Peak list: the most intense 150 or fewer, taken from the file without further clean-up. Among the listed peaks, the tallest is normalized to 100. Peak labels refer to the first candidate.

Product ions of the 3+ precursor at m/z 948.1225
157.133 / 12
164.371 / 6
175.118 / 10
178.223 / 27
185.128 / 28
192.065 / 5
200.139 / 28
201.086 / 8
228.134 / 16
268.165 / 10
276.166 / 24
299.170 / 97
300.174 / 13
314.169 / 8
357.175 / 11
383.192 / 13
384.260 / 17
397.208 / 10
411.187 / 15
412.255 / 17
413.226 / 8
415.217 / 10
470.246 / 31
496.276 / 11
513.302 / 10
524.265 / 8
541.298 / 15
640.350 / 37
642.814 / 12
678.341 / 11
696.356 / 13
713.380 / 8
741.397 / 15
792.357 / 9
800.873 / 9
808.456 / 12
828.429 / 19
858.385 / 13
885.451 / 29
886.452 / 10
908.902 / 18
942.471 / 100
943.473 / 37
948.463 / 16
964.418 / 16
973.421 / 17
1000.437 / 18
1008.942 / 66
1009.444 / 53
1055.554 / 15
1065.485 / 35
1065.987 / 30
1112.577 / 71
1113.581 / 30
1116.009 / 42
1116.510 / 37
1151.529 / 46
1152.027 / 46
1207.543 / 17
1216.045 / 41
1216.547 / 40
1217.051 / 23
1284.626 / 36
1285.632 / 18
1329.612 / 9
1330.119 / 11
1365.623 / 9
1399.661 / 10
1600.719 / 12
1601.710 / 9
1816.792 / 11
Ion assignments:
- 157.133: a2
- 175.118: y1
- 185.128: b2
- 200.139: internal NL-CO
- 201.086: internal EA
- 228.134: internal NL
- 276.166: y2
- 299.170: b3
- 300.174: b3 iso1
- 314.169: internal LEA
- 357.175: internal NLE
- 384.260: a4
- 412.255: b4
- 413.226: y3
- 415.217: internal LEAT
- 470.246: y4
- 513.302: a5
- 524.265: b5-NH3
- 541.298: b5
- 640.350: y6
- 642.814: y14++
- 696.356: b7-NH3
- 713.380: b7
- 741.397: y7
- 792.357: y17-NH3++
- 800.873: y17++
- 808.456: b8-H2O
- 828.429: y8
- 858.385: y18++
- 885.451: y9
- 886.452: y9 iso1
- 908.902: y19++
- 942.471: y10
- 943.473: y10 iso1
- 964.418: y20-H2O++
- 973.421: y20++
- 1000.437: y21-NH3++
- 1008.942: y21++
- 1009.444: y21++ iso1
- 1055.554: y11
- 1065.485: y22++
- 1065.987: y22++ iso1
- 1112.577: y12
- 1113.581: y12 iso1
- 1116.009: y23++
- 1116.510: y23++ iso1
- 1151.529: y24++
- 1152.027: y24++ iso1
- 1207.543: y25-NH3++
- 1216.045: y25++
- 1216.547: y25++ iso1
- 1217.051: y25++ iso2
- 1284.626: y14
- 1285.632: y14 iso1
- 1329.612: y27++
- 1330.119: y27++ iso1
- 1399.661: y15
- 1600.719: y17
- 1601.710: y17 iso1
- 1816.792: y19
Ranked matches: {"LANLEATLAETDSNDGDGLGGSTGLGHTR": "99%"}
Mods: none
Formula: C115H188N36O48
Calculated mass: 2841.3377 Da
Intensity explained: 92%
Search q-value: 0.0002
Species: Mycolicibacterium smegmatis
Neutral mass: 2841.346 Da
Residues the ladder does not order: L1-A2, S13-N14, G16-D17, G24-L25

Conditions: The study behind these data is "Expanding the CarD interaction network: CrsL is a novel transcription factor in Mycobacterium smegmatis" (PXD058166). The sample derives from Mycolicibacterium smegmatis. The sample: material: cells; genotype: wild type (untagged); time: stationary phase (24 h); medium: Middlebrook 7H9 with 0.2% glycerol and 0.05% Tween 80; extract: anti-FLAG immunoprecipitation eluate. Proteins were proteolysed with trypsin. Acquisition details: instrument Orbitrap Fusion Lumos, fragmentation HCD.